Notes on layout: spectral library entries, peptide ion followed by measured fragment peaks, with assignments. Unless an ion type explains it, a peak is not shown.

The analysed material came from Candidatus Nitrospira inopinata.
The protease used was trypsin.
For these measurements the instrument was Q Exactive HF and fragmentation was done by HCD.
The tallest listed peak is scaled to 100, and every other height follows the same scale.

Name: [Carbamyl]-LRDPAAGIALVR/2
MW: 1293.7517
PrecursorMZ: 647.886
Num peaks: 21
129.103 13 a1
141.103 10 int(PA-CO)
157.098 7 b1
169.098 9 int(PA)
175.119 51 y1
257.161 8 y2-NH3
313.200 10 b2
411.199 8 b3-NH3
419.233 7 b8^2+
428.226 36 b3
508.257 11 b4-NH3
628.415 11 y6
638.879 7 prec-H2O^2+
639.372 100 prec-NH3^2+
699.452 10 y7
724.375 11 b7
867.543 72 y9
908.497 11 b9
982.570 15 y10
1021.581 8 b10
1120.652 7 b11
Confidence in the match: fairly confident